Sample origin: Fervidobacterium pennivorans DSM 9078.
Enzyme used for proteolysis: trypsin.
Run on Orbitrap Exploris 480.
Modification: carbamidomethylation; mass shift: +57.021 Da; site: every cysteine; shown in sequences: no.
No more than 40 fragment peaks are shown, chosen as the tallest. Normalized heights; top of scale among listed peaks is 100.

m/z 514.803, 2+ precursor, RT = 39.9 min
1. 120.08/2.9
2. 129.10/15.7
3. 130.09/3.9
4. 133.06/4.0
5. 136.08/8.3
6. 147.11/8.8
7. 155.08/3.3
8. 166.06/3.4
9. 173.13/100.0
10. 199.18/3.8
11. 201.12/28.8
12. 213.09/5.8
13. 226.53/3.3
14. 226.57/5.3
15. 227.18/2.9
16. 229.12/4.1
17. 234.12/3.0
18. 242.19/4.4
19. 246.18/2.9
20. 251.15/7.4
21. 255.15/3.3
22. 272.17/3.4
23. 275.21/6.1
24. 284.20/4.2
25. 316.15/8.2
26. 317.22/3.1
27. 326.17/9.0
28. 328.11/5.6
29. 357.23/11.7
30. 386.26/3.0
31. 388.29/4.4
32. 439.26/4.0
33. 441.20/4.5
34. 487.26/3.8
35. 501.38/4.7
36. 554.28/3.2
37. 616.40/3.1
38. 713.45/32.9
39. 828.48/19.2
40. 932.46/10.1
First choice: SLDPDILKK
Posterior probability: 0.50
Alternatives: SLDPDIIKK, 0.50
The I/L forms fit the peaks equally well.
Precursor neutral mass: 1027.591 Da
Peak assignments (first sequence): {"y1": 147.11, "y2": 275.21, "y3": 388.29, "y4": 501.38, "y5": 616.40, "y6": 713.45, "y6^2+": 357.23, "y7": 828.48, "b2": 201.12, "b3": 316.15, "y1-18": 129.10, "y1-17": 130.09, "a2": 173.13, "int(IL-28)": 199.18, "int(DP)": 213.09, "int(IL)": 227.18, "int(LD)": 229.12, "int(LK)": 242.19, "int(LDP)": 326.17, "int(DPD)": 328.11, "int(PDIL)": 439.26, "int(LDPD)": 441.20}